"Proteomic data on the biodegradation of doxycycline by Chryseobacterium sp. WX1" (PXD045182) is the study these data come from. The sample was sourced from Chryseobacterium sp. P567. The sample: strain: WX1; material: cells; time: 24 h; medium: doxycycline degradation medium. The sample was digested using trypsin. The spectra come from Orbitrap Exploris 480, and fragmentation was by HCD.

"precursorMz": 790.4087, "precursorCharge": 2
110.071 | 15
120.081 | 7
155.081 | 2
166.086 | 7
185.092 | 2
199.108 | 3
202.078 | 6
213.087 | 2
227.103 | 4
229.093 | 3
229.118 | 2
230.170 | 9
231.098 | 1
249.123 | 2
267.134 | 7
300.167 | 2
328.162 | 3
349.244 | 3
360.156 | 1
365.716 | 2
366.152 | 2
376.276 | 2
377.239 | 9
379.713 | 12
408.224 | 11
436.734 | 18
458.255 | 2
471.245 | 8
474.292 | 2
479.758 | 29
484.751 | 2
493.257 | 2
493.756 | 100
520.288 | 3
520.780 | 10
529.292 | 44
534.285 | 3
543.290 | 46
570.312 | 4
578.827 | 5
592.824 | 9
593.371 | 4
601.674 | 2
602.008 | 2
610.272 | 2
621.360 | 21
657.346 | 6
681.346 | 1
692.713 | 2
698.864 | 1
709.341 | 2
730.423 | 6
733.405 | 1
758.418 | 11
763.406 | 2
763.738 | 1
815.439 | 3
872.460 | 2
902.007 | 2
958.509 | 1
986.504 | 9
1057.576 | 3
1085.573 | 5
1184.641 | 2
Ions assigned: 166.086 (y(1) +F), 267.134 (y(2) +T), 377.239 (b(1) +[+229.1629]-F), 474.292 (b(2) +P), 621.360 (b(3) +F), 758.418 (b(4) +H), 815.439 (b(5) +G), 872.460 (b(6) +G), 436.734 (b(6)++), 986.504 (b(7) +N), 493.756 (b(7)++), 1085.573 (b(8) +V), 543.290 (b(8)++), 1184.641 (b(9) +V), 592.824 (b(9)++), 657.346 (b(10)++ +E), 249.123 (y(2)-H2O), 484.751 (b(7)-H2O++), 534.285 (b(8)-H2O++), 698.864 (b(11)-H2O++), 349.244 (a(1)), 730.423 (a(4)), 958.509 (a(7)), 1057.576 (a(8)), 213.087 (int ET-H2O), 229.093 (int GGN), 229.118 (int VE), 231.098 (int ET), 328.162 (int GGNV), 366.152 (int HGGN), 610.272 (int PFHGGN), 110.071 (immonium H), 120.081 (immonium F), 230.170 (cleaved tag)
Candidate sequences:
* [+229.1629]-FPFHGGNVVETF [0.99]
Intensity explained: 65%
Bond coverage: 11 of 11
Neutral mass: 1578.803 Da
Peptide ends: one end was not made by the enzyme